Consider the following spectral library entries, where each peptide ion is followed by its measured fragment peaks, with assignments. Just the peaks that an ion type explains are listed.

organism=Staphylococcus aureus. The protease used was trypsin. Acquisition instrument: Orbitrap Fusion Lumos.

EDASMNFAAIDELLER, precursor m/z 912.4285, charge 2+
175.118   9 "y1"
227.066   4 "b2-H2O"
245.076   10 "b2"
262.121   3 "int(NF)"
298.103   4 "b3-H2O"
304.161   4 "y2"
316.114   6 "b3"
333.121   3 "int(SMN)"
385.135   16 "b4-H2O"
403.145   4 "b4"
417.243   4 "y3"
516.180   3 "b5-H2O"
530.331   9 "y4"
631.204   5 "b6-NH3"
641.367   2 "y5-H2O"
659.374   33 "y5"
774.399   30 "y6"
777.287   8 "b7-H2O"
887.483   36 "y7"
958.521   77 "y8"
1029.559   100 "y9"
1176.626   63 "y10"
1273.641   12 "y11-NH3"
1290.670   86 "y11"
1404.691   3 "y12-NH3"
1421.710   29 "y12"
1491.713   4 "y13-NH3"
1508.748   11 "y13"
Confidence: firm

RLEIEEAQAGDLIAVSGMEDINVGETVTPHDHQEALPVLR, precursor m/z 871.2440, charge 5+
169.133   4 "int(PV-CO)"
171.113   4 "int(AV)"
175.119   4 "y1"
197.128   6 "int(PV)"
201.123   4 "int(TV)"
228.134   4 "int(IN)"
235.118   6 "int(PH)"
244.093   5 "int(AGD)"
350.146   7 "int(PHD)"
484.324   10 "y4"
512.320   4 "b4"
641.363   9 "b5"
668.443   4 "y6"
756.902   5 "y13 2+"
770.405   24 "b6"
841.440   23 "b7"
925.542   8 "y8"
969.497   31 "b8"
1040.532   13 "b9"
1062.599   25 "y9"
1177.627   10 "y10"
1212.582   93 "b11"
1314.685   10 "y11"
1325.666   29 "b12"
1411.739   100 "y12"
1509.786   4 "b14"
1512.779   15 "y13"
1611.855   6 "y14"
1712.901   12 "y15"
1841.948   6 "y16"
1880.966   12 "y17-H2O"
1898.966   73 "y17"
1998.036   21 "y18"
2112.079   37 "y19"
2340.190   7 "y21"
Confidence: firm

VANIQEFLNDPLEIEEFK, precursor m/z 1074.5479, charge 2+
171.113   9 "b2"
200.139   12 "int(NI-CO)"
228.135   5 "int(NI)"
242.150   5 "int(IQ)"
258.109   7 "int(QE)"
285.156   39 "b3"
294.181   10 "y2"
340.187   13 "int(PLE)"
370.245   14 "a4"
398.240   8 "b4"
405.216   4 "y3-H2O"
423.226   4 "y3"
453.272   5 "int(PLEI)"
455.217   6 "int(DPLE)"
485.236   4 "int(NIQE)"
509.274   6 "b5-NH3"
534.256   5 "y4-H2O"
552.266   15 "y4"
582.313   5 "int(PLEIE)"
638.316   7 "b6-NH3"
665.350   22 "y5"
711.358   8 "int(PLEIEE)"
785.385   4 "b7-NH3"
794.398   17 "y6"
986.517   5 "y8-H2O"
1004.531   100 "y8"
1119.557   19 "y9"
1233.600   36 "y10"
1346.683   25 "y11"
1493.754   31 "y12"
1604.780   8 "y13-H2O"
1622.791   22 "y13"
1750.844   11 "y14"
Confidence: firm

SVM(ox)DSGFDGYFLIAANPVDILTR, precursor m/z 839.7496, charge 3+
120.080   26 "Imm-F"
136.075   11 "Imm-Y"
159.112   5 "a2"
175.118   4 "y1"
185.127   3 "int(IA)"
187.106   4 "b2"
261.159   2 "int(FL)"
263.069   4 "int(M(ox)D)"
276.164   2 "y2"
312.155   5 "int(PVD)"
334.142   3 "b3"
350.100   2 "int(M(ox)DS)"
389.249   5 "y3"
425.240   3 "int(PVDI)"
449.170   3 "b4"
502.334   23 "y4"
536.200   3 "b5"
575.220   3 "b6-H2O"
617.362   12 "y5"
716.429   6 "y6"
740.294   3 "b7"
796.461   3 "y7-NH3"
813.484   100 "y7"
855.324   3 "b8"
894.334   6 "b9-H2O"
910.496   7 "y8-NH3"
912.342   13 "b9"
927.527   57 "y8"
981.544   4 "y9-NH3"
998.565   67 "y9"
1011.413   3 "b10-CH4SO"
1047.407   3 "a10"
1052.585   6 "y10-NH3"
1057.395   14 "b10-H2O"
1069.602   81 "y10"
1075.407   24 "b10"
1158.483   3 "b11-CH4SO"
1165.667   3 "y11-NH3"
1182.688   40 "y11"
1204.462   13 "b11-H2O"
1222.477   37 "b11"
1295.779   12 "y12"
1317.549   10 "b12-H2O"
1335.559   9 "b12"
Confidence: firm